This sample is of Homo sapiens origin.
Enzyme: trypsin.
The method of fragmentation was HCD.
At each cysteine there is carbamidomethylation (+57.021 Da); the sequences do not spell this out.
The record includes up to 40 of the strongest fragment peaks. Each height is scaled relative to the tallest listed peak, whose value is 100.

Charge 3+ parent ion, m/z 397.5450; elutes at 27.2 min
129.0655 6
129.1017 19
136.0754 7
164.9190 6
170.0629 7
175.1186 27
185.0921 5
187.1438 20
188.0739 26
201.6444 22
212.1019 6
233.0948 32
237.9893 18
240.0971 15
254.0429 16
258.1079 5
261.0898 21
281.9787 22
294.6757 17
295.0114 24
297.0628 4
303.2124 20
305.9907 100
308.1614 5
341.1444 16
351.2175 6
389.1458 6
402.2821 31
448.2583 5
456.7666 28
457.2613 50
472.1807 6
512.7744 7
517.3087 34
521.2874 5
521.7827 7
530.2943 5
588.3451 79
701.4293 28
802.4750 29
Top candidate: MEQTIADVKR (99%)
Mods: none | Elemental formula: C49H87N15O17S | Precursor error: +0.6 ppm | Backbone bonds with an ion: 9 of 9 | From protein: Protein CBFA2T2 (CBFA2T2, O43439) | Location: 478-487 | Stretches of unproven order: none
Peak labels: 175.12 (y1); 201.64 (y3^2+); 233.09 (a2); 240.10 (int(EQ-18)); 258.11 (int(EQ)); 261.09 (b2); 294.68 (y5^2+); 303.21 (y2); 351.22 (y6^2+); 389.15 (b3); 402.28 (y3); 456.77 (y8-18^2+); 457.26 (y8-17^2+); 472.18 (b4-18); 517.31 (y4); 521.29 (y9-18^2+); 521.78 (y9-17^2+); 530.29 (y9^2+); 588.35 (y5); 701.43 (y6); 802.48 (y7)